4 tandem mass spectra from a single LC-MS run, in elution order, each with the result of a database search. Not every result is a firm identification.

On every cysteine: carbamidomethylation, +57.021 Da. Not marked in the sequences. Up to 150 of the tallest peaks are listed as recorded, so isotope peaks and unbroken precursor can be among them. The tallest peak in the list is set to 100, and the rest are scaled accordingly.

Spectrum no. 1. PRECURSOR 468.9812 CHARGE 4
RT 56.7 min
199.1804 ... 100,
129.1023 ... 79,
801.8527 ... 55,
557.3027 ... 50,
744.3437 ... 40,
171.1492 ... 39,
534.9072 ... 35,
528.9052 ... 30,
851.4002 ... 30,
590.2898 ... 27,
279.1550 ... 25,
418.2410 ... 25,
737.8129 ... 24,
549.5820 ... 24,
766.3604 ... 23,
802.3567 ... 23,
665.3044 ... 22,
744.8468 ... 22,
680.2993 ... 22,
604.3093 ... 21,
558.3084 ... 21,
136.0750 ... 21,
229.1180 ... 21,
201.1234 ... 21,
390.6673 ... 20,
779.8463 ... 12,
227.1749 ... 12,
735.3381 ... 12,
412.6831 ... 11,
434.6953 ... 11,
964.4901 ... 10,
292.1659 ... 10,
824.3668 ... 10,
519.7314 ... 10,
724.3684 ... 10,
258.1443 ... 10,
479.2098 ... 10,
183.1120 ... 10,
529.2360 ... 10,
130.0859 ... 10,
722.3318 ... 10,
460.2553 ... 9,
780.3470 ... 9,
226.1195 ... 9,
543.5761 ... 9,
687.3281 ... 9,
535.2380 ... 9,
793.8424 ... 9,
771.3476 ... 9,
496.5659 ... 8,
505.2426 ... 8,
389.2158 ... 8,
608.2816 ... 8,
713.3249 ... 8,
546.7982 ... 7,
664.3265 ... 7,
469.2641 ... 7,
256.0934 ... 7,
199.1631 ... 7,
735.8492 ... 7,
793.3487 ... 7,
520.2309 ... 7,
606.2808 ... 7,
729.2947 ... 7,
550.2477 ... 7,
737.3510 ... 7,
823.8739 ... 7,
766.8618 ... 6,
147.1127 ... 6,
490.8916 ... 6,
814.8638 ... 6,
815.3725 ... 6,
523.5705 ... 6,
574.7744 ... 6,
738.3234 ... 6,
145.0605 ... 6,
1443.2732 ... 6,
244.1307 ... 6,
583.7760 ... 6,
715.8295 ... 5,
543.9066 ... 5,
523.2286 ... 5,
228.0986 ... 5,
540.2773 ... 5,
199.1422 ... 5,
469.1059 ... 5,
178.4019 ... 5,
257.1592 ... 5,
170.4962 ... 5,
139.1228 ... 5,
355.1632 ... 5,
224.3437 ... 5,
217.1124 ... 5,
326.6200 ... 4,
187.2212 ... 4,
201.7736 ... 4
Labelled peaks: y1 = 147.1127, y3 = 389.2158, y4 = 460.2553, y5 = 557.3027, y5++ = 279.1550, y12++ = 687.3281, y14++ = 766.3604, y15++ = 823.8739, y15+++ = 549.5820, b2 = 227.1749, b11++ = 608.2816, y1-H2O = 129.1023, y1-NH3 = 130.0859, y2-H2O = 257.1592, y2-NH3 = 258.1443, y5-NH3 = 540.2773, y15-H2O++ = 814.8638, a2 = 199.1804, immonium Y = 136.0750, y5 isotope = 558.3084, y14++ isotope = 766.8618, y15-H2O++ isotope = 815.3725
Assignment: LLDGTYKVDTATPANQK with a calcium ion in place of two protons (+37.947 Da); the site is not settled (90%)

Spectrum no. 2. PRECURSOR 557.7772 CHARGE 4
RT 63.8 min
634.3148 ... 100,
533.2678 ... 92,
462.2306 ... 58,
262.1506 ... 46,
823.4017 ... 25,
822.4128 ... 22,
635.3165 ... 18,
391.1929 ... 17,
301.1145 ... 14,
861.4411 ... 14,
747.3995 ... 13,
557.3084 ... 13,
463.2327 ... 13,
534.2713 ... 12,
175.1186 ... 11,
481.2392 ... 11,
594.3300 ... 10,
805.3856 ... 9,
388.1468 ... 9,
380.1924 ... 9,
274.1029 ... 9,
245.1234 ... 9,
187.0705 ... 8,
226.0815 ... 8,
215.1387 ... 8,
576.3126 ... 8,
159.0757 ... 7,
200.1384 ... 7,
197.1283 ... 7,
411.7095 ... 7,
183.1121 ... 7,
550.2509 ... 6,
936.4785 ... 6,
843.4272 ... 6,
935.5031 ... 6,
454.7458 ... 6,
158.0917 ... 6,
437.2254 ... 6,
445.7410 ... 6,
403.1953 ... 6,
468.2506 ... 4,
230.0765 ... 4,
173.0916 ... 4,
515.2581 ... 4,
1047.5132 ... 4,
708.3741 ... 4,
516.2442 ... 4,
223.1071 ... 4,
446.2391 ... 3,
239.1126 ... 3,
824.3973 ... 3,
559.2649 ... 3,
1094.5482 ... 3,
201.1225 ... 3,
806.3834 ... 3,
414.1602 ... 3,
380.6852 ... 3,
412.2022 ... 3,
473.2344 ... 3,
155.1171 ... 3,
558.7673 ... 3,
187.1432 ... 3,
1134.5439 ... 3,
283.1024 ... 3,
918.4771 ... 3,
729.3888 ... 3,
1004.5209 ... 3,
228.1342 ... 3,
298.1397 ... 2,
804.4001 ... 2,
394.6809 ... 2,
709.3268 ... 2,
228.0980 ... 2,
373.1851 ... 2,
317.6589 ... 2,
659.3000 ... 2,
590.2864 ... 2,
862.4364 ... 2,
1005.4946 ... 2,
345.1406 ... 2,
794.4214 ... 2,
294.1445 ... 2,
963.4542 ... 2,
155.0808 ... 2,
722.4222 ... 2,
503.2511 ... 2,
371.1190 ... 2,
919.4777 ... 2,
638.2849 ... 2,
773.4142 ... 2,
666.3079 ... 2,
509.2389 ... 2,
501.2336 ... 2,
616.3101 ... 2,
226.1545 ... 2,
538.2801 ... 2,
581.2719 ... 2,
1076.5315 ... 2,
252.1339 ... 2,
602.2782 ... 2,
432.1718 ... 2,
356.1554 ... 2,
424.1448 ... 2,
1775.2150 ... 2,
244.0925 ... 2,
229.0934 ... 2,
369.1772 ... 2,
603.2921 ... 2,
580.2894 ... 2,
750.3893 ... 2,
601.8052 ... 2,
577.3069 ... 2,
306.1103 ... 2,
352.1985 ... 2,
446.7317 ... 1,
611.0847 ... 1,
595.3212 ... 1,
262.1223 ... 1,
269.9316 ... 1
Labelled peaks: y1 = 175.1186, y2 = 262.1506, y3 = 391.1929, y4 = 462.2306, y5 = 533.2678, y6 = 634.3148, y6++ = 317.6589, y7 = 747.3995, y8 = 861.4411, y10 = 1047.5132, y11 = 1134.5439, y12++ = 603.2921, b3 = 380.1924, b4 = 481.2392, b5 = 594.3300, b6 = 708.3741, b7 = 822.4128, b7++ = 411.7095, b8 = 935.5031, b8++ = 468.2506, y1-NH3 = 158.0917, y2-NH3 = 245.1234, y3-H2O = 373.1851, y4-NH3++ = 223.1071, y5-H2O = 515.2581, y5-NH3 = 516.2442, y6-H2O = 616.3101, y7-H2O = 729.3888, y8-H2O = 843.4272, b5-H2O = 576.3126, b7-H2O = 804.4001, b7-NH3 = 805.3856, b7-NH3++ = 403.1953, b8-NH3 = 918.4771, b9-H2O = 1004.5209, b9-NH3 = 1005.4946, b9-NH3++ = 503.2511, b10-NH3 = 1076.5315, b10-H2O++ = 538.2801, a2 = 215.1387, a3 = 352.1985, int(TA-H2O) = 155.0808, int(SA) = 159.0757, int(TA) = 173.0916, int(LS-H2O) = 183.1121, int(GE) = 187.0705, int(IN-CO) = 200.1384, int(LS) = 201.1225, int(EN-H2O) = 226.0815, int(IN) = 228.1342, int(NN) = 229.0934, int(HT) = 239.1126, int(EN) = 244.0925, int(SGE) = 274.1029, int(GEN-H2O) = 283.1024, int(GEN) = 301.1145, int(ASGE) = 345.1406, int(SGEN) = 388.1468, y4 isotope = 463.2327, y5 isotope = 534.2713, y6 isotope = 635.3165, b7-NH3 isotope = 806.3834, b8-NH3 isotope = 919.4777
Assignment: LEHTINNLSASGENLTAAESR isolated at M+1 (70%)

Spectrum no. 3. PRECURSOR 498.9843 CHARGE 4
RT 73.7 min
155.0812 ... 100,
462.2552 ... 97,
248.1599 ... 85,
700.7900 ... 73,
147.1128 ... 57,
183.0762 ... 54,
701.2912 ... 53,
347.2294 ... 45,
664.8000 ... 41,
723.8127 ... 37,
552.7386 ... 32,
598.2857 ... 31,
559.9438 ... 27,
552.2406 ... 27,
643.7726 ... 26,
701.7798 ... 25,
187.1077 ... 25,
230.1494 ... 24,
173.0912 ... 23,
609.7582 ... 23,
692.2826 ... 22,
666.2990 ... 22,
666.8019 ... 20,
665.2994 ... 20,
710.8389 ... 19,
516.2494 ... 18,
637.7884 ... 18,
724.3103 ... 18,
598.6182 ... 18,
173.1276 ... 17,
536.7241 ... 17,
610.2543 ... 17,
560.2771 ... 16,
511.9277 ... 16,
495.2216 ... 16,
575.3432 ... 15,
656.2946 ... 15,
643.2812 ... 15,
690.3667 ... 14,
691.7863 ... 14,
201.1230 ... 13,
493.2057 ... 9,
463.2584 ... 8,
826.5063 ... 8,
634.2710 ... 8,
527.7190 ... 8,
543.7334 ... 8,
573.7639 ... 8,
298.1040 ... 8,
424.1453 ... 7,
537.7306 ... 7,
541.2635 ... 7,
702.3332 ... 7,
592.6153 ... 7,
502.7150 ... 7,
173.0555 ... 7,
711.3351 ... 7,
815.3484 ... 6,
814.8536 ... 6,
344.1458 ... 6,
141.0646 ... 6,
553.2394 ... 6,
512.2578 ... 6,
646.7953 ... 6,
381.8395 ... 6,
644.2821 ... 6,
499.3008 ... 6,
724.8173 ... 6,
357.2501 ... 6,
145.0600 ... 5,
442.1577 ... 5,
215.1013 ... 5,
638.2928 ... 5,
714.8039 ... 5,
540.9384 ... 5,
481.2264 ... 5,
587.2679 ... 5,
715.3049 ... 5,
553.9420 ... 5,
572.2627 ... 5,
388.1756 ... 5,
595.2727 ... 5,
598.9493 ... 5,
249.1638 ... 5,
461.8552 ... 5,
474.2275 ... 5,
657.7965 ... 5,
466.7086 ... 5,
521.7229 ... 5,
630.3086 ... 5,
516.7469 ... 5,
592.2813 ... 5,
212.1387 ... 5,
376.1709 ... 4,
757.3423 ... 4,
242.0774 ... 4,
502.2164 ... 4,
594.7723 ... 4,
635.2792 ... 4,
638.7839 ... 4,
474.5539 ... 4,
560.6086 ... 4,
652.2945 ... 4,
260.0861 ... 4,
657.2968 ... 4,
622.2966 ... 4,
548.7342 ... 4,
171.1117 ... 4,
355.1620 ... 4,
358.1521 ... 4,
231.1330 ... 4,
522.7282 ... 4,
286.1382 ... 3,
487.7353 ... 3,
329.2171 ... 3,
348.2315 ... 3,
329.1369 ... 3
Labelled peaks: -
Assignment: none found

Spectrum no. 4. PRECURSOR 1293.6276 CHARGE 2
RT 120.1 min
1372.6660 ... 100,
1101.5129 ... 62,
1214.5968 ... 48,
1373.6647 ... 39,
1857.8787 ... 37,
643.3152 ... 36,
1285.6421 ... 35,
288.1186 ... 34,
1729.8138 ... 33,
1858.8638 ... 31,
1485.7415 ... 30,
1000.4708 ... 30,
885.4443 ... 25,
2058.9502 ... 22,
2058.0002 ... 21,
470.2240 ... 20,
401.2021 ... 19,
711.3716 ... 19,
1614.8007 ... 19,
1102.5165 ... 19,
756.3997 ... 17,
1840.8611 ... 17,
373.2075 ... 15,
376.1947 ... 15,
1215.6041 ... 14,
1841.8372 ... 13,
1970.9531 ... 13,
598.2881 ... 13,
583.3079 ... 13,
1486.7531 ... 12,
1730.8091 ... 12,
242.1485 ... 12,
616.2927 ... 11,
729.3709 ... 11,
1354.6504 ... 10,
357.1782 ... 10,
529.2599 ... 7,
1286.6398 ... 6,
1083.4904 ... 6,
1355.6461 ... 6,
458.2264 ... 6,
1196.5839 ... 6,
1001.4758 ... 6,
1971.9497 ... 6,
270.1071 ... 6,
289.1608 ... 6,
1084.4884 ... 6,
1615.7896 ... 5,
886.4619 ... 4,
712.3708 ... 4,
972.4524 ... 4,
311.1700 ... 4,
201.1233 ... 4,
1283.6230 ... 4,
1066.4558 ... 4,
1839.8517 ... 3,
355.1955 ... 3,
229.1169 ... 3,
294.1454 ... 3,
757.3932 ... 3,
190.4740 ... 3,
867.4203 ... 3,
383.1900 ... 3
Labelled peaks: y2 = 289.1608, y3 = 376.1947, y6 = 643.3152, y7 = 756.3997, y8 = 885.4443, y9 = 1000.4708, y12 = 1285.6421, y15 = 1614.8007, y16 = 1729.8138, y17 = 1857.8787, y18 = 1970.9531, y19 = 2058.0002, b3 = 288.1186, b4 = 401.2021, b5 = 529.2599, b6 = 616.2927, b7 = 729.3709, b9 = 972.4524, b10 = 1101.5129, b11 = 1214.5968, b13 = 1372.6660, b14 = 1485.7415, y8-H2O = 867.4203, y17-H2O = 1839.8517, y17-NH3 = 1840.8611, b3-H2O = 270.1071, b4-H2O = 383.1900, b6-H2O = 598.2881, b7-H2O = 711.3716, b10-H2O = 1083.4904, b11-H2O = 1196.5839, b12-H2O = 1283.6230, b13-H2O = 1354.6504, a4 = 373.2075, int(SI) = 201.1233, int(DL) = 229.1169, int(LQ) = 242.1485, int(DLQ) = 357.1782, int(TDLQ) = 458.2264, b7-H2O isotope = 712.3708, y9 isotope = 1001.4758, b10-H2O isotope = 1084.4884, b10 isotope = 1102.5165, b11 isotope = 1215.6041, y12 isotope = 1286.6398, b13-H2O isotope = 1355.6461, b13 isotope = 1373.6647, b14 isotope = 1486.7531, y16 isotope = 1730.8091, y18 isotope = 1971.9497
Assignment: ATDLQSIQDEISALTDEID(-18.01)GISNR (85%)

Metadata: The study covers Escherichia coli and Bacillus subtilis subsp. subtilis 6051-HGW. Experimental condition: strain: ATCC 6051; material: cells; medium: Bacillus minimal medium with glucose; treatment: glucose-2-13C labeling; dose: 0% 13C2 glucose (natural abundance). The digesting enzyme was trypsin. Instrument: Q Exactive Plus (fragmentation by HCD).